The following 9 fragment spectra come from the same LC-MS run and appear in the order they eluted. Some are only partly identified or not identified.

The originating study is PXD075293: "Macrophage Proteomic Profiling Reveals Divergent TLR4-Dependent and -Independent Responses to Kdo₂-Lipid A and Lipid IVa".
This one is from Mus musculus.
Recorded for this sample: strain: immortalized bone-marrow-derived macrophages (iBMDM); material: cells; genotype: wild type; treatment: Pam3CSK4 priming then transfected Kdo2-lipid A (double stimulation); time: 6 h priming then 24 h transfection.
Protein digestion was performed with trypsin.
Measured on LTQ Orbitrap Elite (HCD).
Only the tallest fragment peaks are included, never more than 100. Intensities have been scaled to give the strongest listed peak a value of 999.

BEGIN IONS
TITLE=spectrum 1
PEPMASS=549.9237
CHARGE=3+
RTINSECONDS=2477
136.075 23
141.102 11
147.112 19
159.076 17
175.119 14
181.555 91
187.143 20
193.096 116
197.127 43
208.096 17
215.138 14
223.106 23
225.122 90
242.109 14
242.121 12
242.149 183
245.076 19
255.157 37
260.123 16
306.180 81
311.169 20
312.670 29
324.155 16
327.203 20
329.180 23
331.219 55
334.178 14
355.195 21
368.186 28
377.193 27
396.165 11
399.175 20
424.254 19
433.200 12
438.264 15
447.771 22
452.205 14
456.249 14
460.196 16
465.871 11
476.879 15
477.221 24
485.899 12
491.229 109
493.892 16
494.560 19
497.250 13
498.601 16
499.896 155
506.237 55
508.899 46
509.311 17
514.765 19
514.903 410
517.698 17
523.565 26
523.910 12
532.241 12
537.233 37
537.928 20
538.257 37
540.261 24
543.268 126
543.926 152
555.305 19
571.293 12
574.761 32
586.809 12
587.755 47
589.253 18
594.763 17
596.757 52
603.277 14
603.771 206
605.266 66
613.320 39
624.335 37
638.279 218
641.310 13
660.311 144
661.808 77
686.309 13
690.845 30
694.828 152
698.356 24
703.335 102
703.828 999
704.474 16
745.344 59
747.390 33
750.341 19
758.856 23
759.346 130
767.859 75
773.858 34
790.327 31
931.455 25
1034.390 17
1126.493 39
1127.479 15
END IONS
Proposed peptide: TGTITTFEHAH(+15.99)NM(+15.99)R
Estimated probability: 60%
Also possible: TGTITTFEH(+15.99)AHNM(+15.99)R (10%); none of these (30%)
Precursor neutral mass: 1646.749 Da
Ions assigned for the leading candidate:
y1: 175.119
y4: 589.253
y6^2: 399.175
y8^2: 537.233
y9^2: 587.755
y10^2: 638.279
y11^2: 694.828
y12^2: 745.344
y13^2: 773.858
b2: 159.076
b3: 260.123
y11-NH3^2: 686.309
b3-H2O: 242.109
b4-H2O: 355.195
b5-H2O: 456.249

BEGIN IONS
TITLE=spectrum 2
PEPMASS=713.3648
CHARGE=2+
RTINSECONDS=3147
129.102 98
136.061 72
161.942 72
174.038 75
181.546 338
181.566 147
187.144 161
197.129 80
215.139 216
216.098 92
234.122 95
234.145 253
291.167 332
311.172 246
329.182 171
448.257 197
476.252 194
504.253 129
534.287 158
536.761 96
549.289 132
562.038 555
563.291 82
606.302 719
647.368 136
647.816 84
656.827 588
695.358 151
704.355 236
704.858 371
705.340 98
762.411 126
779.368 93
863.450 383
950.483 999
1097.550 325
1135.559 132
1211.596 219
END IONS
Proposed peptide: ITNFSTDIK(+57.02)DSK
Estimated probability: 50%
Also possible: ITNFSTDIKD(+57.02)SK (20%); none of these (30%)
Precursor neutral mass: 1424.715 Da
Ions assigned for the leading candidate:
y2: 234.145
y4: 534.287
y5: 647.368
y6: 762.411
y7: 863.450
y8: 950.483
y9: 1097.550
y10: 1211.596
y10^2: 606.302
y11^2: 656.827
b2: 215.139
b3: 329.182
b4: 476.252
b5: 563.291
b7: 779.368
y1-H2O: 129.102
y11-H2O^2: 647.816
b2-H2O: 197.129
b3-H2O: 311.172
a2: 187.144
a4: 448.257
precursor-H2O^2: 704.355
precursor-NH3^2: 704.858
int(TN): 216.098

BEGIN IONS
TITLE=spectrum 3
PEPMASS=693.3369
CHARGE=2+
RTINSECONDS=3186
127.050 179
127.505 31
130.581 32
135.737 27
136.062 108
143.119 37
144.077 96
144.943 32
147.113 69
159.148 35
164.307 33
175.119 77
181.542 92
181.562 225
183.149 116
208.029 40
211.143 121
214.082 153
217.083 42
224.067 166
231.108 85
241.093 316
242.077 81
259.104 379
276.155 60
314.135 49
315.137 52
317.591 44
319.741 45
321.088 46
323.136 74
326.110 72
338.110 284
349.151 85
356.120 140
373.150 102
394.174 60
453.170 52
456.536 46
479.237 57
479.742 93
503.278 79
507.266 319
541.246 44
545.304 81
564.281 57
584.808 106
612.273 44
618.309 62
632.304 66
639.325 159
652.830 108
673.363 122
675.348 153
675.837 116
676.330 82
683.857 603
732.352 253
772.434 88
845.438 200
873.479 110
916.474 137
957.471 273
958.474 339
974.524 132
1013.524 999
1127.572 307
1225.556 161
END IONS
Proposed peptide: (+57.02)-NSNPALNDNLEK
Estimated probability: 50%
Also possible: none of these (50%)
Precursor neutral mass: 1384.659 Da
Ions assigned:
y1: 147.113
y2: 276.155
y4: 503.278
y5: 618.309
y6: 732.352
y7: 845.438
y8: 916.474
y9: 1013.524
y9^2: 507.266
y10: 1127.572
y10^2: 564.281
b2: 259.104
b3: 373.150
b2-H2O: 241.093
b2-NH3: 242.077
b3-NH3: 356.120
b4-NH3: 453.170
a1: 144.077
a2: 231.108

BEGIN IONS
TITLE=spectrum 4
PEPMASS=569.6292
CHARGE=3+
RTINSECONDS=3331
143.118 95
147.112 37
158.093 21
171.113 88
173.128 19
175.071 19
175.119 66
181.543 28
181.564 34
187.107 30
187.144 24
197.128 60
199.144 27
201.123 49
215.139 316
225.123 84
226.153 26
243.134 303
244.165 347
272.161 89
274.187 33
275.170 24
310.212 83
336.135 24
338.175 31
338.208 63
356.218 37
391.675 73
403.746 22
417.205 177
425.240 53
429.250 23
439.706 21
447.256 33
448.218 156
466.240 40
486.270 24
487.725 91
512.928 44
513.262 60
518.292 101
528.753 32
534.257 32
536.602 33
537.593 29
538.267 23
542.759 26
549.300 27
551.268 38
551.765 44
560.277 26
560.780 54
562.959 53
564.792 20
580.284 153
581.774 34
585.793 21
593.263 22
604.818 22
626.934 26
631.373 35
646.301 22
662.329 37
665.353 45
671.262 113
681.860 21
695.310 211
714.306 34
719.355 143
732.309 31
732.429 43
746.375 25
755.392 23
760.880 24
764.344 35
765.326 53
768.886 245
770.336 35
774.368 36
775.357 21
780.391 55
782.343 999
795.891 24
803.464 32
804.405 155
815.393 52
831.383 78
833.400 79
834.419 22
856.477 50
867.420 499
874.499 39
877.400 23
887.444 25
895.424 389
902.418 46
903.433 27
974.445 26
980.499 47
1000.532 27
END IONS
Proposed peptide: VAVNDAHLLQYNH(+57.02)R
Estimated probability: 40%
Also possible: none of these (60%)
Precursor neutral mass: 1705.866 Da
Ions assigned:
y1: 175.119
y4: 646.301
y5: 774.368
y6: 887.444
y7: 1000.532
y9^2: 604.818
y10^2: 662.329
y11^2: 719.355
y12^2: 768.886
y12^3: 512.928
y13^2: 804.405
y13^3: 536.602
b2: 171.113
y1-NH3: 158.093
y8-NH3^2: 560.780
y13-NH3^2: 795.891
a2: 143.118
y12^3 M+1: 513.262

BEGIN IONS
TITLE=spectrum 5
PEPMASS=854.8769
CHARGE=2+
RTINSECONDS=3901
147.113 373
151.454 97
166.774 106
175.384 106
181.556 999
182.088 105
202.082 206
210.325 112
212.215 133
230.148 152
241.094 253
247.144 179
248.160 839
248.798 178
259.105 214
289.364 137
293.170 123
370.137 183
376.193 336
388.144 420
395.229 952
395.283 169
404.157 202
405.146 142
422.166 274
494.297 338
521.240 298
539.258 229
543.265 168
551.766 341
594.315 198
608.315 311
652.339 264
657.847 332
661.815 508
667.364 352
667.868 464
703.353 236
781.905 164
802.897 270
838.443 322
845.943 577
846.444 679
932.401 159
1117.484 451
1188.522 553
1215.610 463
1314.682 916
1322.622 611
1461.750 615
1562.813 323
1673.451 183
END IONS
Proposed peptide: (+57.02)-NSYVAGQYDDAASYK
Estimated probability: 30%
Also possible: none of these (70%)
Precursor neutral mass: 1707.739 Da
Ions assigned:
y1: 147.113
y8: 932.401
y10: 1117.484
y11: 1188.522
b2: 259.105
b3: 422.166
b4: 521.240
b2-H2O: 241.094
b3-H2O: 404.157
b3-NH3: 405.146

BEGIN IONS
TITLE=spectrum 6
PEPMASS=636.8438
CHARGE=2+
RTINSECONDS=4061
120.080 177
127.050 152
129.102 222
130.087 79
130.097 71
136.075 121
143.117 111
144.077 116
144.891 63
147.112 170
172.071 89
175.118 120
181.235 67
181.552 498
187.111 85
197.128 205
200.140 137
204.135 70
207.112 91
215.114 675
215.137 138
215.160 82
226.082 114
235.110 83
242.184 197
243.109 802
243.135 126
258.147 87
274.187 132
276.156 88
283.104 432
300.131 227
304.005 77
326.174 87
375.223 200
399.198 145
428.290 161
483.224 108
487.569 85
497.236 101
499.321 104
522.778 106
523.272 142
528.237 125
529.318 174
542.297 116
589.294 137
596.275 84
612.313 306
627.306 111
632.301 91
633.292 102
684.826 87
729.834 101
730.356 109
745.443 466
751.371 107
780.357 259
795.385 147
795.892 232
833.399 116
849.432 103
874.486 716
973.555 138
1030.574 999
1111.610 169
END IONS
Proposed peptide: (+57.02)-NAGVEGSLIVEK
Estimated probability: 75%
Also possible: none of these (25%)
Precursor neutral mass: 1271.673 Da
Ions assigned:
y1: 147.112
y2: 276.156
y3: 375.223
y7: 745.443
y8: 874.486
y9: 973.555
y10: 1030.574
b1: 172.071
b2: 243.109
b3: 300.131
b4: 399.198
b5: 528.237
y1-H2O: 129.102
y1-NH3: 130.087
y2-H2O: 258.147
b2-NH3: 226.082
b3-NH3: 283.104
a1: 144.077
a2: 215.114

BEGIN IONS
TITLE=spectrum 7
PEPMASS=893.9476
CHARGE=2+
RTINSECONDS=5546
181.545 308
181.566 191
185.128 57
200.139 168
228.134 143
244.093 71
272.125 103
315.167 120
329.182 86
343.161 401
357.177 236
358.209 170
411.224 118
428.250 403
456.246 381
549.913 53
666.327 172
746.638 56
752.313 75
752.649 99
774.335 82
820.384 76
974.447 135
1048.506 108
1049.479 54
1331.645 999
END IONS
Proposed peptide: VGDAIPSVEVFEGEPGK(+57.02)
Estimated probability: 25%
Also possible: none of these (75%)
Precursor neutral mass: 1785.881 Da
Ions assigned:
y3: 358.209
y7: 820.384
y12: 1331.645
y12^2: 666.327
b3: 272.125
b4: 343.161
b5: 456.246
a4: 315.167
a5: 428.250
int(AI): 185.128
int(GDA): 244.093
int(GDAI): 357.177

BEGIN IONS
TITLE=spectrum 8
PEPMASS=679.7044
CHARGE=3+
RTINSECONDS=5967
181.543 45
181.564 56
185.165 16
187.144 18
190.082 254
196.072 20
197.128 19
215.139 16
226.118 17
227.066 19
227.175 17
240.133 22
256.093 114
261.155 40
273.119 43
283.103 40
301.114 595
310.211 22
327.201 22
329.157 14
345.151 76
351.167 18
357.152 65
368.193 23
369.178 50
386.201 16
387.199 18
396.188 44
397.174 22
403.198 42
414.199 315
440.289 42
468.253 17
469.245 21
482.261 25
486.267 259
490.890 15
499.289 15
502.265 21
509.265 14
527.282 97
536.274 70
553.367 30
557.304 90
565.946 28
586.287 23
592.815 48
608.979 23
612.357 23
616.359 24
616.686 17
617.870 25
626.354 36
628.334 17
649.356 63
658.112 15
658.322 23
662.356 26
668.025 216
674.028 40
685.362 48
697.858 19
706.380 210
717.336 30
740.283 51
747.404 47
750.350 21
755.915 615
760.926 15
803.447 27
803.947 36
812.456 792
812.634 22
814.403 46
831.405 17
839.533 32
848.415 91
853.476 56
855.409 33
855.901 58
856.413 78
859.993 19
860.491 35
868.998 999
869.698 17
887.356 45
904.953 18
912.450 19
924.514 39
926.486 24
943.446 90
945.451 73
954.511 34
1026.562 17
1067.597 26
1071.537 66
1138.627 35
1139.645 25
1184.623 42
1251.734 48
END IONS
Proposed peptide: D(+57.02)QLIVNLLKEEQAPQNK
Estimated probability: 40%
Also possible: (+57.02)-DQLIVNLLKEEQAPQNK (30%); none of these (30%)
Precursor neutral mass: 2036.091 Da
Ions assigned for the leading candidate:
y2: 261.155
y4: 486.267
y5: 557.304
y6: 685.362
y7: 814.403
y8: 943.446
y9: 1071.537
y9^2: 536.274
y10: 1184.623
y10^2: 592.815
y11^2: 649.356
y12^2: 706.380
y13^2: 755.915
y14^2: 812.456
y15^2: 868.998
b2: 301.114
b3: 414.199
b4: 527.282
b5: 626.354
b7: 853.476
b10^2: 612.357
y4-H2O: 468.253
y4-NH3: 469.245
y13-NH3^2: 747.404
y14-H2O^2: 803.447
y14-NH3^2: 803.947
y15-H2O^2: 859.993
y15-NH3^2: 860.491
y16-NH3^2: 924.514
b2-H2O: 283.103
b3-H2O: 396.188
b3-NH3: 397.174
a2: 273.119
a3: 386.201
a4: 499.289
precursor-NH3^3: 674.028
int(PQ): 226.118
int(LI): 227.175
int(IVN): 327.201
int(LIVN): 440.289

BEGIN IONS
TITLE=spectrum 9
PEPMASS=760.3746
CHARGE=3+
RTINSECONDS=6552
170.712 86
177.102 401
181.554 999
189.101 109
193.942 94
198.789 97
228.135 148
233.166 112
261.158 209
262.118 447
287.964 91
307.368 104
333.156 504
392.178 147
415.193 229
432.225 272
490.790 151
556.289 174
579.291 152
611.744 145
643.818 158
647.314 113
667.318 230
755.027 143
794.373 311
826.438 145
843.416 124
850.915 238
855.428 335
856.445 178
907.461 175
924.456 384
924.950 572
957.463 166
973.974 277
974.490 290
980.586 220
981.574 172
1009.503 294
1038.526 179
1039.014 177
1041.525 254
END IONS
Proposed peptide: (+57.02)-FGAVFLWDTGSSVGEITGHNK
Estimated probability: 70%
Also possible: none of these (30%)
Precursor neutral mass: 2278.102 Da
Ions assigned:
y2: 261.158
y5: 556.289
y8: 855.428
y10: 1041.525
y13^2: 643.818
y15^2: 794.373
y16^2: 850.915
y17^2: 924.456
y18^2: 973.974
y19^2: 1009.503
b2: 262.118
b3: 333.156
b4: 432.225
b5: 579.291
a1: 177.102
int(GAV): 228.135
y17^2 M+1: 924.950